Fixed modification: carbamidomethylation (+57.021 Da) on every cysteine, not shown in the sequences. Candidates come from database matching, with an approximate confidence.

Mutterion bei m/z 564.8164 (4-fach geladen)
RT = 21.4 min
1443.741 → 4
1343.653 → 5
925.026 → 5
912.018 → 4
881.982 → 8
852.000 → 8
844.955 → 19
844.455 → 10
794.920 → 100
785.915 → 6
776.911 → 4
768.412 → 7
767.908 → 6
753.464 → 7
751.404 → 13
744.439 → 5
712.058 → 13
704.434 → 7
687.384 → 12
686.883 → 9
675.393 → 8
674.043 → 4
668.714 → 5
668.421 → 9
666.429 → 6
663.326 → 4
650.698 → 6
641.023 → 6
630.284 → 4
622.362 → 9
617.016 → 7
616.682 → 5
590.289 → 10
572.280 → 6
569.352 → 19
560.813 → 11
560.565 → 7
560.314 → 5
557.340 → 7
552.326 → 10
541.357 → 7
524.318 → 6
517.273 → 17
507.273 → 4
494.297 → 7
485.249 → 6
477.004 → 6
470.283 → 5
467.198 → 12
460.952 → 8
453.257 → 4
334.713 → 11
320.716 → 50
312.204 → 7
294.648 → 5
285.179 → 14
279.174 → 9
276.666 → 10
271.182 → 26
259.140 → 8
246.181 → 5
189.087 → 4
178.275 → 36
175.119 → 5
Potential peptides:
- KRGQVVSEEQRPGTPLFTVK [90%]
Share of listed intensity explained: 50%
Backbone bonds with an ion: 9 of 19
Organism: Saccharomyces cerevisiae
Order not fixed by the main ion series: K1-Q4, Q10-T14, P15-L16, F17-T18, V19-K20
Peak identities: 246.181 -> y2; 494.297 -> y4; 704.434 -> y6; 622.362 -> y11^2+; 686.883 -> y12^2+; 751.404 -> y13^2+; 794.920 -> y14^2+; 844.455 -> y15^2+; 470.283 -> b4; 569.352 -> b5; 285.179 -> b5^2+; 668.421 -> b6; 334.713 -> b6^2+; 507.273 -> b9^2+; 776.911 -> b14^2+; 881.982 -> b16^2+; 785.915 -> y14-H2O^2+; 453.257 -> b4-NH3; 552.326 -> b5-NH3; 276.666 -> b5-NH3^2+; 767.908 -> b14-H2O^2+; 541.357 -> a5; 560.314 -> precursor-H2O^4+; 560.565 -> precursor-NH3^4+; 560.813 -> precursor-NH3^4+ 13C; 687.384 -> y12^2+ 13C; 768.412 -> b14-H2O^2+ 13C; 844.955 -> y15^2+ 13C

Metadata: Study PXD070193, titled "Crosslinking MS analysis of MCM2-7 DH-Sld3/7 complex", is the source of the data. Sample species: Saccharomyces cerevisiae. The proteins were cleaved with trypsin. The spectra were recorded on Orbitrap Fusion Lumos.